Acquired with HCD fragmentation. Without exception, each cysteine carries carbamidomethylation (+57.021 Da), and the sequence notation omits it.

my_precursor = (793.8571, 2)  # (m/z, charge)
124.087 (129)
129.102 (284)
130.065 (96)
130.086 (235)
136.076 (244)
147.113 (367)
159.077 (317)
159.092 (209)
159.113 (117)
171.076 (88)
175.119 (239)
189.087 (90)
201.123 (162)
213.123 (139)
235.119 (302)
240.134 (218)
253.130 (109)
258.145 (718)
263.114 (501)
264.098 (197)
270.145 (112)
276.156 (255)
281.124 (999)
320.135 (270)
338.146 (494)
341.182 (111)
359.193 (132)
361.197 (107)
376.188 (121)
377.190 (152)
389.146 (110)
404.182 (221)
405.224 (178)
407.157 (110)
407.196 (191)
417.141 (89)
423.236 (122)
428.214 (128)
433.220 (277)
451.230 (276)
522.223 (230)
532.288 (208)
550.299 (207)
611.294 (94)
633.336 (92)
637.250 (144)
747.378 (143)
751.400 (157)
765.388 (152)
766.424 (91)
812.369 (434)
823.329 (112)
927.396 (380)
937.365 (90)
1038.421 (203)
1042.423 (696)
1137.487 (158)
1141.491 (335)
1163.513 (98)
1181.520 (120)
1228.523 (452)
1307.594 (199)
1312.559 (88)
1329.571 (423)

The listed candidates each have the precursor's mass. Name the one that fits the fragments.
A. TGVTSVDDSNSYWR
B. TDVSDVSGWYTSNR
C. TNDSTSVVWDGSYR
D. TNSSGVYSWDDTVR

A
b and y ions that find a matching peak: 12 for A, 2 for B, 1 for C and 1 for D.

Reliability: very strong
Ions assigned: imm Y 136.08; b_2 159.08; imm W 159.09; y_1 175.12; b_3-H2O 240.13; b_3 258.15; b_4-H2O 341.18; b_4 359.19; y_2 361.20; b_5-H2O 428.21; y_4 611.29; y_6 812.37; y_7 927.40; y_8 1042.42; y_9 1141.49; y_10 1228.52; y_11 1329.57